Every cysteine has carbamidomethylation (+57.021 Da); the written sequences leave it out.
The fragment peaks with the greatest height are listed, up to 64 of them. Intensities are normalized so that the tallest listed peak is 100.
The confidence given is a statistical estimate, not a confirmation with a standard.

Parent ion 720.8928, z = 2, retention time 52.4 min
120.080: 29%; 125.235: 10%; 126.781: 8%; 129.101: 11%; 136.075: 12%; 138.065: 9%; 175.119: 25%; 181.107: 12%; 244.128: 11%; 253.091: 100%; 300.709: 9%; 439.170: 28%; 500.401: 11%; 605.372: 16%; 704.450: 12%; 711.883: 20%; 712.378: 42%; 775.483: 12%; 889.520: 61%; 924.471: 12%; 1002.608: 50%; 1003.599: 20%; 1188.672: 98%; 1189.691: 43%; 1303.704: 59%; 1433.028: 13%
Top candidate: HDWLNAVLFAVR (confidence 99%)
Mods: none
Chemical formula: C68H101N19O16
Explained intensity: 75%
Bond coverage: 8 of 11
Precursor neutral mass: 1439.771 Da
Residues whose order the peaks leave open: L8-V11
Peak labels: b2 = 253.091, y10 = 1188.672, y8 = 889.520, y11 = 1303.704, y9 = 1002.608, prec-NH3^2 = 712.378, immonium F = 120.080, b3 = 439.170, y1 = 175.119, prec-H2O^2 = 711.883, y5 = 605.372, y6 = 704.450, y7 = 775.483

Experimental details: Digestion protease: trypsin. The mass spectrometer used was Orbitrap Exploris 480, with HCD as the fragmentation method.